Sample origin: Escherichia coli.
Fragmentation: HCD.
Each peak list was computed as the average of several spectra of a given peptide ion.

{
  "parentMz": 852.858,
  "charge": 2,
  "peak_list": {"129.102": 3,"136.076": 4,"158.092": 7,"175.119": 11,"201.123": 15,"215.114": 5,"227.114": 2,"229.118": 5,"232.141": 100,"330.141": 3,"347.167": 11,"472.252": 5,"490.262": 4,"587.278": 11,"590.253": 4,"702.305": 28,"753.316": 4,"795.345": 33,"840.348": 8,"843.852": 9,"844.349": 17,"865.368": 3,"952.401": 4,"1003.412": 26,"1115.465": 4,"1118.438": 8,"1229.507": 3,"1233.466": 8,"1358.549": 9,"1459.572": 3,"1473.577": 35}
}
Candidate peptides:
#1 DLSRDDYSYNEDGR (confident)
Modified residues: none
Chemical formula: C69H101N21O30
Theoretical neutral mass: 1703.7023 Da
Bonds covered: 12 of 13
Source protein: Colicin I receptor (cirA, P17315)
Location: 640-653
Fragment matches: 136.08 -> imm(Y) | 158.09 -> y1-NH3 | 175.12 -> y1 | 201.12 -> a2 | 215.11 -> y2-NH3 | 229.12 -> b2 | 232.14 -> y2 | 330.14 -> y3-NH3 | 347.17 -> y3 | 472.25 -> b4 | 587.28 -> b5 | 590.25 -> y5 | 702.31 -> b6 | 753.32 -> y6 | 795.35 -> y13++ | 840.35 -> y7 | 843.85 -> prec-H2O++ | 844.35 -> prec-NH3++ | 865.37 -> b7 | 952.40 -> b8 | 1003.41 -> y8 | 1115.47 -> b9 | 1118.44 -> y9 | 1229.51 -> b10 | 1233.47 -> y10 | 1358.55 -> b11 | 1459.57 -> y12-NH3 | 1473.58 -> b12